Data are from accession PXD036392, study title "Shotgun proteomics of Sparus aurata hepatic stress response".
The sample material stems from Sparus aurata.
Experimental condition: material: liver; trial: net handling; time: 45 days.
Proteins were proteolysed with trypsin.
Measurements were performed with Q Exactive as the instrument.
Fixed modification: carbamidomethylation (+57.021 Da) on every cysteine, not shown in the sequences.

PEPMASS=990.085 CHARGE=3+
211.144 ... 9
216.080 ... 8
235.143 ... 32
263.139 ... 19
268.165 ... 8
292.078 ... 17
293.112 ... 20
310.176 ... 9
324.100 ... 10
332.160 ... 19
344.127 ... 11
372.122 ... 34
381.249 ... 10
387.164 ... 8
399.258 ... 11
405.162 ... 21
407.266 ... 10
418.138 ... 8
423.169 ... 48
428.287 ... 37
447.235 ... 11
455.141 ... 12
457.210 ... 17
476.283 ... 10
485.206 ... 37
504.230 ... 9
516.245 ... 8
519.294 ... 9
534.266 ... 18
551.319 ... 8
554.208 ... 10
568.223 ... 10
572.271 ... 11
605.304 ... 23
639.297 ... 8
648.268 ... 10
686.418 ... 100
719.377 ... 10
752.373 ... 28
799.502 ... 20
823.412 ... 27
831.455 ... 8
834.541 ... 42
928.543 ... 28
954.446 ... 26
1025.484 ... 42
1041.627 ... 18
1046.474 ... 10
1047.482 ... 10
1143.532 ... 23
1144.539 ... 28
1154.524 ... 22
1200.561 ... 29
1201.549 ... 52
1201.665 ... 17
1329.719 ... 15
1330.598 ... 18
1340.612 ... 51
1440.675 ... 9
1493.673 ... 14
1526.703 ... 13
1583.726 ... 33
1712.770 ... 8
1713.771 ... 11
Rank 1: VYCMLGDGECAEGSVWEAMAFASHYK
How sure: high, 99%
Mods: only the fixed ones | Bonds covered: 16 of 25 | Protein: Transketolase (TKTL2, A0A671USA3) | Residues: 154-179 | Organism: Sparus aurata
Annotation: y2 = 310.176 | y3 = 447.235 | y4 = 534.266 | y5 = 605.304 | y6 = 752.373 | y7 = 823.412 | y8 = 954.446 | y9 = 1025.484 | y10 = 1154.524 | y11 = 1340.612 | y13 = 1526.703 | y14 = 1583.726 | y15 = 1712.770 | b2 = 263.139 | b3 = 423.169 | b4 = 554.208 | b3-H2O = 405.162 | a2 = 235.143 | int. WEA = 387.164 | int. GECA = 418.138 | int. YCM = 455.141 | int. YCML = 568.223 | y15 isotope = 1713.771